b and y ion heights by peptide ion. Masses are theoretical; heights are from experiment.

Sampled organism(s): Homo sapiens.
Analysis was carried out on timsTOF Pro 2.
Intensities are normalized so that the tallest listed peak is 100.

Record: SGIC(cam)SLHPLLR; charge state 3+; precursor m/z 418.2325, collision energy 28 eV
288.203 ... 16 y2; 318.203 ... 24 y5++; 401.287 ... 47 y3; 418.261 ... 29 y7++; 498.276 ... 25 y8++; 498.340 ... 100 y4; 583.329 ... 31 y10++; 635.399 ... 67 y5; 748.483 ... 32 y6; 835.515 ... 41 y7;
995.545 ... 26 y8

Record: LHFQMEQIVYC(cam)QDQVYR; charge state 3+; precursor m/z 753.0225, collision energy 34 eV
338.182 ... 18 y2; 393.684 ... 22 b6++; 398.219 ... 34 b3; 404.701 ... 21 y6++; 437.251 ... 38 y3; 457.713 ... 33 b7++; 484.716 ... 43 y7++; 514.255 ... 30 b8++; 526.277 ... 29 b4; 563.789 ... 68 b9++;
565.309 ... 15 y4; 566.248 ... 39 y8++; 615.782 ... 30 y9++; 645.321 ... 30 b10++; 657.318 ... 39 b5; 672.324 ... 38 y10++; 680.336 ... 31 y5; 736.354 ... 24 y11++; 786.360 ... 44 b6; 808.395 ... 55 y6;
910.908 ... 31 b14++; 914.419 ... 30 b7; 960.443 ... 32 b15++; 968.425 ... 52 y7; 1003.959 ... 23 y15++; 1027.503 ... 100 b8; 1041.974 ... 30 b16++; 1072.488 ... 23 y16++; 1126.571 ... 35 b9; 1131.489 ... 32 y8;
1230.557 ... 19 y9; 1289.635 ... 26 b10; 1343.641 ... 21 y10

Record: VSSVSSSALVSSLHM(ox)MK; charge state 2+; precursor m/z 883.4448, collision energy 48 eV
425.189 ... 78 y3; 562.248 ... 58 y4; 675.332 ... 61 y5; 762.364 ... 74 y6; 849.396 ... 100 y7; 948.464 ... 90 y8; 1061.548 ... 34 y9